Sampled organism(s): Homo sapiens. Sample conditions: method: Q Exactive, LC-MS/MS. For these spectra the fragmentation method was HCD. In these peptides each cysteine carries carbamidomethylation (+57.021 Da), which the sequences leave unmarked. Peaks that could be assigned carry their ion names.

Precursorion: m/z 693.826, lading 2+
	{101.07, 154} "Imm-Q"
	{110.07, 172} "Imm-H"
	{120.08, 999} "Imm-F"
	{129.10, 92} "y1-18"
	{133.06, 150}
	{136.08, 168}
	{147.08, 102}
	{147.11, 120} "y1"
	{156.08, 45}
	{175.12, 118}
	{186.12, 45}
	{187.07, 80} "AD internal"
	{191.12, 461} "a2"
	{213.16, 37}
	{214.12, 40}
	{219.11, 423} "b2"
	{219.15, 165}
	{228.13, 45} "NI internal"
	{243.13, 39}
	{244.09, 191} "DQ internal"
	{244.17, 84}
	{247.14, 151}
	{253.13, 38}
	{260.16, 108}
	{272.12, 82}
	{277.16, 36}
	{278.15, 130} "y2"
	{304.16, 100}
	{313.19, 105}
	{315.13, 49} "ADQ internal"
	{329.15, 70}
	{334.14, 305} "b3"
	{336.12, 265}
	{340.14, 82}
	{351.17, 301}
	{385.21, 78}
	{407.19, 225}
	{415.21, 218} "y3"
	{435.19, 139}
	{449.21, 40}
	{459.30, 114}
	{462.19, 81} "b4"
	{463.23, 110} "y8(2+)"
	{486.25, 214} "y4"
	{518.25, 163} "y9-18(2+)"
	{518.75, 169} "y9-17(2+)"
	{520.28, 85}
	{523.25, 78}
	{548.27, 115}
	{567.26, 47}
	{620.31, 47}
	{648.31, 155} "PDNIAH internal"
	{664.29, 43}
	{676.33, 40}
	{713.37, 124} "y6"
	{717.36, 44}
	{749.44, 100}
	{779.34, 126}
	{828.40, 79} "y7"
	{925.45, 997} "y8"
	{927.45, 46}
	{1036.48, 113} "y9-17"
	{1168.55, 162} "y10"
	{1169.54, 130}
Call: FADQPDNIAHMK [0.99]
Mods: none
Calculated monoisotopic mass: 1385.6398 Da
Explained intensity: 60%